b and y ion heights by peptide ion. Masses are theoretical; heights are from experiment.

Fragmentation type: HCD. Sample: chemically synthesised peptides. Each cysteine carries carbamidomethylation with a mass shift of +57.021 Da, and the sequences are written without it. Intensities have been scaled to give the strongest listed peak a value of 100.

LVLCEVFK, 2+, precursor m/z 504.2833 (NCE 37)
147.113:34 [y1],
213.160:76 [b2],
294.181:99 [y2],
326.244:2 [b3],
341.665:1 [y5(2+)],
393.250:49 [y3],
398.207:3 [y6(2+)],
486.274:1 [b4],
522.292:31 [y4],
615.317:1 [b5],
682.323:63 [y5],
795.407:100 [y6],
894.475:17 [y7]

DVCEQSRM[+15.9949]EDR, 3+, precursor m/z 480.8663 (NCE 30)
175.119:9 [y1],
215.103:9 [b2],
290.146:6 [y2],
361.666:1 [y5(2+)],
375.133:1 [b3],
405.182:4 [y6(2+)],
419.188:1 [y3],
469.211:9 [y7(2+)],
533.733:22 [y8(2+)],
566.224:1 [y4],
613.748:100 [y9(2+)],
663.282:1 [y10(2+)]

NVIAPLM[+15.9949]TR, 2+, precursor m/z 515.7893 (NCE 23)
175.119:1 [y1],
214.119:63 [b2],
276.167:1 [y2],
317.173:18 [y5(2+)],
327.203:35 [b3],
352.692:4 [y6(2+)],
398.240:15 [b4],
409.234:10 [y7(2+)],
423.202:1 [y3],
458.768:1 [y8(2+)],
536.286:1 [y4],
633.339:63 [y5],
704.376:70 [y6],
817.460:100 [y7]